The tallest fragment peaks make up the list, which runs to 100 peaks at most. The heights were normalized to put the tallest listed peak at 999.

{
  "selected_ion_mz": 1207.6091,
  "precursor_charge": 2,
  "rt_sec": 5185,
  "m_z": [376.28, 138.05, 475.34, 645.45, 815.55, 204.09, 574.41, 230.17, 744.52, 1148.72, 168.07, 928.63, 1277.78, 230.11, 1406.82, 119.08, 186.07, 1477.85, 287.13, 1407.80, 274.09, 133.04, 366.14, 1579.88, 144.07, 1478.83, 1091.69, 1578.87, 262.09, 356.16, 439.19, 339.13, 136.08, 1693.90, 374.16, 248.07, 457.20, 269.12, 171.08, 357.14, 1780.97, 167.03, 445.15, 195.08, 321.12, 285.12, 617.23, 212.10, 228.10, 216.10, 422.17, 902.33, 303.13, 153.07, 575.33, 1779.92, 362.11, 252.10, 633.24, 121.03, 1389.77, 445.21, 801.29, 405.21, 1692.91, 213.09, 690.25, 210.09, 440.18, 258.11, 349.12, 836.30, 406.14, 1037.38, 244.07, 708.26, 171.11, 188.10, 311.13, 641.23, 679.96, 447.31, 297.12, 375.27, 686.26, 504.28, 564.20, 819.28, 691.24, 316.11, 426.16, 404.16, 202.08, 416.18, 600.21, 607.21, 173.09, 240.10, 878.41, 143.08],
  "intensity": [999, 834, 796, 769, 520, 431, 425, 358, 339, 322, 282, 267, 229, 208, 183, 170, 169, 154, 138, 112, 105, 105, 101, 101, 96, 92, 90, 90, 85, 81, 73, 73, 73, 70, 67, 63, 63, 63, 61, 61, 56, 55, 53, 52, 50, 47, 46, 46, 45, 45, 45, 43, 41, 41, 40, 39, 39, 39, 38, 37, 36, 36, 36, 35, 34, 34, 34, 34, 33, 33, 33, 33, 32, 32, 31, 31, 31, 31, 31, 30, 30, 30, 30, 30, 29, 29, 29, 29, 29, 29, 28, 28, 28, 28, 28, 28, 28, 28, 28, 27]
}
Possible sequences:
1) TQGSTC[Carbamidomethyl]SNTAEEGYLAVAVVK[TMT6plex] | confident
Mods: carbamidomethylation on C6 and a TMT 6/10/11-plex tag on K21
Chemical formula: C99[13C]4H169N26[15N]O37S
Mass error: +1.6 ppm
Bond coverage: 16 of 20
Precursor neutral mass: 2413.204 Da
Residues whose order the peaks leave open: T1-Q2, T5-N8
Identified fragments:
133.04,immonium C(cam)
136.08,immonium Y
171.11,internal-AV
173.09,internal-TA
188.10,internal-NT-CO
202.08,internal-SN
212.10,b2-H2O
213.09,b2-NH3
216.10,internal-NT
230.11,b2
230.17,intact tag
244.07,internal-TC[Carbamidomethyl]-H2O
248.07,internal-C[Carbamidomethyl]S
262.09,internal-TC[Carbamidomethyl]
269.12,b3-H2O
285.12,internal-SNT-H2O
287.13,b3
303.13,internal-SNT
316.11,internal-EEG
349.12,internal-STC[Carbamidomethyl]
356.16,b4-H2O
357.14,b4-NH3
362.11,internal-C[Carbamidomethyl]SN
374.16,b4
376.28,y1
405.21,internal-GYLA
406.14,internal-GSTC[Carbamidomethyl]
416.18,internal-NTAE
457.20,b5-H2O
475.34,y2
574.41,y3
617.23,b6-H2O
645.45,y4
744.52,y5
815.55,y6
928.63,y7
1091.69,y8
1148.72,y9
1277.78,y10
1389.77,y11-NH3
1406.82,y11
1477.85,y12
1578.87,y13
1579.88,y13 M+1

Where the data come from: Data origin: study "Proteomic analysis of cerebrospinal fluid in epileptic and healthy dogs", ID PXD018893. Derived from Canis lupus familiaris. Experimental condition: material: cerebrospinal fluid. Cleavage enzyme: trypsin. Acquired on Q Exactive Plus.